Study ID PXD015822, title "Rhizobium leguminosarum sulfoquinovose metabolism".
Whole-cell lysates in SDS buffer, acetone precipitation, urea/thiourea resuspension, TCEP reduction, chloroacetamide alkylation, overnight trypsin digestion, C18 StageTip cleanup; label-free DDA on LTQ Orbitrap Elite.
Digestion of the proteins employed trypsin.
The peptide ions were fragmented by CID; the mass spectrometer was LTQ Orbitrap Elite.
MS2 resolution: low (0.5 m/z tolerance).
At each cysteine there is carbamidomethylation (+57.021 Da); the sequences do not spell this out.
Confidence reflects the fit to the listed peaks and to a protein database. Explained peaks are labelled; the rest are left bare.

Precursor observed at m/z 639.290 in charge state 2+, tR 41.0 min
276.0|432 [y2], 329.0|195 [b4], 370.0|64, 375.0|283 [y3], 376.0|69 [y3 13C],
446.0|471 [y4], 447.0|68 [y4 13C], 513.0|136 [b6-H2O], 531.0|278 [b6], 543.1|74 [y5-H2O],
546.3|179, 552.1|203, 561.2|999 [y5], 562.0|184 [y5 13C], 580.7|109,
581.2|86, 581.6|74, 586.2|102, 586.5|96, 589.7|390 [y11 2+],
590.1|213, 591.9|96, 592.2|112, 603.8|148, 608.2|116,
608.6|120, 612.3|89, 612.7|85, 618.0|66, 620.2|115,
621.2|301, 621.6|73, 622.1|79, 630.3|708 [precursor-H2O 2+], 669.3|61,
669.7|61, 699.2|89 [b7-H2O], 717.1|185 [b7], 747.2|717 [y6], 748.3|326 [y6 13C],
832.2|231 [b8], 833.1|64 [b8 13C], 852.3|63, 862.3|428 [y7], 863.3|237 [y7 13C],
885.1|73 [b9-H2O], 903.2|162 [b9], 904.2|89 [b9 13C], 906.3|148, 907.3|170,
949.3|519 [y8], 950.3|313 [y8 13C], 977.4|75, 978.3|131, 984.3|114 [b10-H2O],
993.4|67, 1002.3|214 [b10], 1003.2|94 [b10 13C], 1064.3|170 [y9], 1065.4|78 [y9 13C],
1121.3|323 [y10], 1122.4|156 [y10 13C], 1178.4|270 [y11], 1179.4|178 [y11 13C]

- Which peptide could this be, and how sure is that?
  VGGDSDWDAVTR, probability 99%